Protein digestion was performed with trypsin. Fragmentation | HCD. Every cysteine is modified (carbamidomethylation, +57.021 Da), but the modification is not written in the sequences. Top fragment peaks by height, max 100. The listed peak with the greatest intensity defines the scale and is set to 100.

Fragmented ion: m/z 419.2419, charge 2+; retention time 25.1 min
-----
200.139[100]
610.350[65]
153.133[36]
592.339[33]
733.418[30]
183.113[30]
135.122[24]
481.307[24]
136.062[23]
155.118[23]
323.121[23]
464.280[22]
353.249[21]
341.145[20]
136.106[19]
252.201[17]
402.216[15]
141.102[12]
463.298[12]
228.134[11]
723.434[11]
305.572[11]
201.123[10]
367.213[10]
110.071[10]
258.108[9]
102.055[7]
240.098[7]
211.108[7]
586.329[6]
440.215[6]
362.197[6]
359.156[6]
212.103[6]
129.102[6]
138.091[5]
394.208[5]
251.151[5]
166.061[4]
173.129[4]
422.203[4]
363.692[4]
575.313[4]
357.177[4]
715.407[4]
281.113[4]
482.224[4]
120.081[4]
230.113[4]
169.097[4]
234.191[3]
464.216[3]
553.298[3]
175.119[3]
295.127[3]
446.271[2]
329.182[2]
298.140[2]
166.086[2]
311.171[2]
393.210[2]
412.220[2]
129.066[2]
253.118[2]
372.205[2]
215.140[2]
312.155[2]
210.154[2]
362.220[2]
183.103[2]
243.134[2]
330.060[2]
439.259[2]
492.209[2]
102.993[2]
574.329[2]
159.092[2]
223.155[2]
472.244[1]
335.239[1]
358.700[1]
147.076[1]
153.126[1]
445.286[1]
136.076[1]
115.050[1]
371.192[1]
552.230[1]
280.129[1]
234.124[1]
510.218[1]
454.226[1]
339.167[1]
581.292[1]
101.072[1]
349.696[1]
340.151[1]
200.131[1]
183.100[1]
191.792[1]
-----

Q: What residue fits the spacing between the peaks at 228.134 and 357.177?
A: The gap comes to 129.043. The residue that fits is glutamate (E), residue mass 129.043.

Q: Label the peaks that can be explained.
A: 153.133 -> y1 | 252.201 -> y2 | 353.249 -> y3 | 481.307 -> y4 | 610.350 -> y5 | 723.434 -> y6 | 362.220 -> y6(2+) | 228.134 -> b2 | 357.177 -> b3 | 135.122 -> y1-H2O | 136.106 -> y1-NH3 | 234.191 -> y2-H2O | 335.239 -> y3-H2O | 463.298 -> y4-H2O | 464.280 -> y4-NH3 | 592.339 -> y5-H2O | 211.108 -> b2-NH3 | 339.167 -> b3-H2O | 340.151 -> b3-NH3 | 200.139 -> a2 | 329.182 -> a3 | 173.129 -> int TV-CO | 183.113 -> int TV-H2O | 201.123 -> int TV | 212.103 -> int QT-H2O | 215.140 -> int LE-CO | 230.113 -> int QT | 240.098 -> int EQ-H2O | 243.134 -> int LE | 258.108 -> int EQ | 341.145 -> int EQT-H2O | 359.156 -> int EQT | 371.192 -> int LEQ | 101.072 -> immonium Q | 102.055 -> immonium E

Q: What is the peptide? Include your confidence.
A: NLEQTVK(+6) [confident]